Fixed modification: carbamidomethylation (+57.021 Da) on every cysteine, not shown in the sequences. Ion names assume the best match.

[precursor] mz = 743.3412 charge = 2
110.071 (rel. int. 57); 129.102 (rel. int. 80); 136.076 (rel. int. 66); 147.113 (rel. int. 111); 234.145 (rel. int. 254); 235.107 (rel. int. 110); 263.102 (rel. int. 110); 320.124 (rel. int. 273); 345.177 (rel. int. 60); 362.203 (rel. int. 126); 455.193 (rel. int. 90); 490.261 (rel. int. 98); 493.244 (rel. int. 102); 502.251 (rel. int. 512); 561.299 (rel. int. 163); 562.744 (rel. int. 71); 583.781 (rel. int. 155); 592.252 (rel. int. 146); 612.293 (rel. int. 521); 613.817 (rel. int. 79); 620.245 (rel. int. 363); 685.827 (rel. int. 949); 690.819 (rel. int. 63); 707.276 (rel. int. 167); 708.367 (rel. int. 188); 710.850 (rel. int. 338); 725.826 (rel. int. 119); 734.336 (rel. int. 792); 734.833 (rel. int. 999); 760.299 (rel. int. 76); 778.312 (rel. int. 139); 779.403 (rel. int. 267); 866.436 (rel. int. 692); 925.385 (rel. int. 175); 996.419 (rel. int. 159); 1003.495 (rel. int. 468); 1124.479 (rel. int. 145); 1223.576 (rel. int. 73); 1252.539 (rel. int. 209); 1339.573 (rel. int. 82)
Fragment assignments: precursor-NH3^2 734.833 | y12^2 685.827 | precursor-H2O^2 734.336 | y8 866.436 | y11^2 612.293 | y9^2 502.251 | y9 1003.495 | b5 620.245 | b3 320.124 | y7 779.403 | y2 234.145 | b11 1252.539 | y6 708.367 | b8 925.385 | b6 707.276 | y5 561.299 | b9 996.419 | y10^2 583.781 | a5 592.252 | b10 1124.479 | b7 778.312 | y3 362.203 | y1 147.113 | a2 235.107 | b2 263.102 | y9-H2O^2 493.244 | y4 490.261 | b12 1339.573 | y1-H2O 129.102 | b7-H2O 760.299 | y11 1223.576 | b10^2 562.744 | Imm-Y 136.076 | y3-NH3 345.177 | Imm-H 110.071
Top hit: DFGYHSAFAQQSK
Estimated confidence: secure, 99%
Calculated monoisotopic mass: 1484.6684 Da | Mass error: -0.4 ppm | Intensity explained: 93% | Cleavages seen: 12 of 12 | Measured neutral mass: 1484.668 Da

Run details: Recorded for this sample: run type: standard. Fragmentation was done with HCD. Source: synthetic peptides.